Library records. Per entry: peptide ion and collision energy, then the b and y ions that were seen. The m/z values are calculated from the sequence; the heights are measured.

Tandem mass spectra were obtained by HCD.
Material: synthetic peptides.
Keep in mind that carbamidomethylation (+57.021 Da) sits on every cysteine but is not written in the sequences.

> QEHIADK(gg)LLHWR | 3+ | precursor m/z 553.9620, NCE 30
> 175.119 <29> y1
> 249.632 <26> y3^2+
> 258.108 <8> b2
> 306.174 <12> y4^2+
> 361.198 <58> y2
> 362.716 <7> y5^2+
> 395.167 <12> b3
> 483.785 <28> y6^2+
> 498.257 <100> y3
> 508.251 <5> b4
> 525.272 <4> b8^2+
> 541.299 <19> y7^2+
> 576.817 <73> y8^2+
> 611.341 <78> y4
> 633.359 <48> y9^2+
> 694.315 <13> b6
> 701.889 <63> y10^2+
> 724.425 <31> y5
> 766.410 <5> y11^2+
> 966.563 <7> y6
> 1081.590 <4> y7
> 1152.627 <12> y8

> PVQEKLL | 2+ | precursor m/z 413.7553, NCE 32
> 132.102 <56> y1
> 197.128 <100> b2
> 245.186 <36> y2
> 291.666 <7> b5^2+
> 325.187 <83> b3
> 348.208 <36> b6^2+
> 365.229 <2> y6^2+
> 373.281 <64> y3
> 454.230 <53> b4
> 502.324 <33> y4
> 582.325 <48> b5
> 630.382 <50> y5
> 695.409 <20> b6
> 729.451 <49> y6

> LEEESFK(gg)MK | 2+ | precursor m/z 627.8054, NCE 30
> 147.113 <9> y1
> 243.134 <73> b2
> 278.153 <13> y2
> 372.177 <11> b3
> 377.699 <2> y5^2+
> 489.232 <1> b7^2+
> 501.219 <3> b4
> 506.742 <2> y7^2+
> 520.291 <25> y3
> 667.360 <22> y4
> 735.320 <6> b6
> 754.392 <50> y5
> 883.434 <40> y6
> 977.457 <3> b7
> 1012.477 <100> y7
> 1108.498 <1> b8
> 1141.519 <25> y8

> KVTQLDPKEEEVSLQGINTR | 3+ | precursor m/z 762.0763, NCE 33
> 175.119 <15> y1
> 228.171 <10> b2
> 276.167 <8> y2
> 329.218 <7> b3
> 343.198 <7> b6^2+
> 390.210 <15> y3
> 457.277 <5> b4
> 503.294 <8> y4
> 520.293 <4> b9^2+
> 560.315 <64> y5
> 570.361 <12> b5
> 584.814 <3> b10^2+
> 649.335 <10> b11^2+
> 685.388 <82> b6
> 688.374 <64> y6
> 698.870 <2> b12^2+
> 742.386 <4> b13^2+
> 751.894 <7> y13^2+
> 782.441 <4> b7
> 798.928 <1> b14^2+
> 800.420 <53> y14^2+
> 801.458 <38> y7
> 888.490 <100> y8
> 891.468 <2> b16^2+
> 910.536 <4> b8
> 987.558 <35> y9
> 1029.029 <11> y18^2+
> 1078.563 <4> y19^2+
> 1116.601 <20> y10
> 1245.643 <13> y11
> 1297.663 <2> b11
> 1374.686 <13> y12

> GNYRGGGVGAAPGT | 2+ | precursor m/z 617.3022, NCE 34
> 120.066 <1> y1
> 177.087 <3> y2
> 274.140 <100> y3
> 345.177 <6> y4
> 491.236 <2> b4
> 761.369 <1> b8
> 818.390 <3> b9
> 889.427 <9> b10
> 960.465 <29> b11

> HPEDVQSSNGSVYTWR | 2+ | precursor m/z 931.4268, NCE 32
> 175.119 <23> y1
> 235.119 <100> b2
> 361.198 <5> y2
> 364.162 <5> b3
> 462.246 <9> y3
> 479.188 <9> b4
> 578.257 <9> b5
> 625.309 <18> y4
> 724.378 <5> y5
> 862.897 <45> y15^2+
> 868.431 <14> y7
> 982.474 <14> y8
> 1069.506 <23> y9
> 1156.538 <55> y10
> 1284.597 <50> y11
> 1383.665 <32> y12
> 1498.692 <64> y13
> 1627.735 <59> y14
> 1724.787 <41> y15

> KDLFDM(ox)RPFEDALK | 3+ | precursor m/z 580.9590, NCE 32
> 147.113 <100> y1
> 244.129 <20> b2
> 260.197 <30> y2
> 331.234 <38> y3
> 357.213 <12> b3
> 410.216 <5> y7^2+
> 446.261 <7> y4
> 461.726 <3> b7^2+
> 504.282 <5> b4
> 561.784 <75> y9^2+
> 619.309 <48> b5
> 692.832 <25> y11^2+
> 705.822 <47> b11^2+
> 722.372 <10> y6
> 741.340 <32> b12^2+
> 749.374 <35> y12^2+
> 797.882 <12> b13^2+
> 806.887 <65> y13^2+
> 819.425 <20> y7

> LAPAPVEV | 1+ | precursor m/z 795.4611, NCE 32
> 185.128 <3> b2
> 247.129 <13> y2
> 282.181 <13> b3
> 346.197 <4> y3
> 353.218 <5> b4
> 443.250 <100> y4
> 450.271 <2> b5
> 514.287 <8> y5
> 549.340 <3> b6
> 611.340 <42> y6
> 678.382 <2> b7
> 682.377 <4> y7

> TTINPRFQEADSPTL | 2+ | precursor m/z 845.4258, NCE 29
> 203.103 <11> b2
> 233.150 <8> y2
> 330.202 <100> y3
> 417.234 <23> y4
> 430.230 <7> b4
> 637.312 <8> b11^2+
> 1087.553 <18> b9
> 1158.590 <18> b10
> 1260.622 <31> y11
> 1273.617 <48> b11
> 1360.649 <99> b12
> 1374.665 <15> y12

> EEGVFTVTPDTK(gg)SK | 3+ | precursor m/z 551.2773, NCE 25
> 147.113 <3> y1
> 234.145 <2> y2
> 259.092 <4> b2
> 316.114 <1> b3
> 395.209 <73> y6^2+
> 415.182 <2> b4
> 445.733 <31> y7^2+
> 476.283 <2> y3
> 495.267 <1> y8^2+
> 545.791 <4> y9^2+
> 562.251 <2> b5
> 577.330 <8> y4
> 619.325 <16> y10^2+
> 663.298 <9> b6
> 692.357 <8> y5
> 697.370 <4> y12^2+
> 762.367 <10> b7
> 789.410 <100> y6
> 890.458 <26> y7
> 989.526 <7> y8
> 1090.574 <2> y9

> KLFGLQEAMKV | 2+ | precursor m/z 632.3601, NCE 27
> 118.086 <5> y1
> 242.186 <21> b2
> 246.181 <42> y2
> 377.222 <12> y3
> 389.255 <9> b3
> 444.253 <5> b8^2+
> 448.259 <12> y4
> 511.771 <5> y9^2+
> 559.360 <9> b5
> 577.301 <9> y5
> 687.419 <7> b6
> 705.360 <7> y6
> 816.461 <18> b7
> 818.444 <5> y7
> 875.466 <32> y8
> 887.499 <37> b8
> 1018.539 <96> b9
> 1022.534 <100> y9
> 1135.618 <42> y10

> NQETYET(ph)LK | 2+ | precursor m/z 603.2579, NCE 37
> 147.113 <92> y1
> 243.109 <100> b2
> 260.197 <43> y2
> 372.151 <21> b3
> 441.211 <11> y3
> 473.199 <12> b4
> 570.253 <17> y4
> 733.317 <30> y5
> 834.365 <39> y6